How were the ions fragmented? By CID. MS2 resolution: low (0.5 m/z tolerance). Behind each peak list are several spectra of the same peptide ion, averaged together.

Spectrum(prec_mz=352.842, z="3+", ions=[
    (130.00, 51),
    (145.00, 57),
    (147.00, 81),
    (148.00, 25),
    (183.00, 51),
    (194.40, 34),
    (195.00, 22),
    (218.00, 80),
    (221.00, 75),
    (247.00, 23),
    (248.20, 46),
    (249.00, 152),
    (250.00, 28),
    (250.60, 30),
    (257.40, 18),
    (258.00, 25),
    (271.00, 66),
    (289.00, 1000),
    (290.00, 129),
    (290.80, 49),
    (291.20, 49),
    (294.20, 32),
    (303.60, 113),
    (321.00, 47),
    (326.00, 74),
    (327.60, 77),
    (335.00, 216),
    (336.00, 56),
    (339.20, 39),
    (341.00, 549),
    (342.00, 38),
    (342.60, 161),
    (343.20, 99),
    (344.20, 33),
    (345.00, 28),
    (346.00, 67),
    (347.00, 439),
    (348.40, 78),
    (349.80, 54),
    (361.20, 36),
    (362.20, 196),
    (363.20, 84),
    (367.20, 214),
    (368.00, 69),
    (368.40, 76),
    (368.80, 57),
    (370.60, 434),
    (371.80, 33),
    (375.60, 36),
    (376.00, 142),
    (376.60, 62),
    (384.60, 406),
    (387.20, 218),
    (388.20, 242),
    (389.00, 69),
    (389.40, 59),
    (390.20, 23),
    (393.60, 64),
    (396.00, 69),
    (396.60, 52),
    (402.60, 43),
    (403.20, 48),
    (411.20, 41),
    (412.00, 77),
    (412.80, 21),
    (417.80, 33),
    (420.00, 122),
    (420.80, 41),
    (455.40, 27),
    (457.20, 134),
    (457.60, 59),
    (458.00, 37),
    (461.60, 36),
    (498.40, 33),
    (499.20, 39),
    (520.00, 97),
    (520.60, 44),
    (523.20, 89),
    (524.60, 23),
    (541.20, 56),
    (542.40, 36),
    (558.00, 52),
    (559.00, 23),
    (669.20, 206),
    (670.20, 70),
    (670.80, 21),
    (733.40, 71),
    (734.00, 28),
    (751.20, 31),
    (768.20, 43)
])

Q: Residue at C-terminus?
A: Lysine (K).

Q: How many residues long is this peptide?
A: It contains 9 residues.

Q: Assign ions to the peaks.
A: 147.00 is y1 | 218.00 is y2 | 289.00 is y3 | 388.20 is y4 | 249.00 is b2 | 412.00 is b3 | 541.20 is b4 | 669.20 is b5 | 335.00 is b5²⁺ | 768.20 is b6 | 384.60 is b6²⁺ | 420.00 is b7²⁺ | 221.00 is a2 | 347.00 is precursor-H2O³⁺ | 670.20 is b5 13C

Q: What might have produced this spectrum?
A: E(pyro)HYEQVAAK 99%

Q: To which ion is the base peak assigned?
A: m/z 289.00 is y3: the last 3 residues (AAK), charge 1+.

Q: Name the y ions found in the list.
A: y1, y2, y3 and y4.

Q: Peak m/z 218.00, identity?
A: Peak at m/z 218.00, assigned y2: the last 2 residues (AK), charge 1+.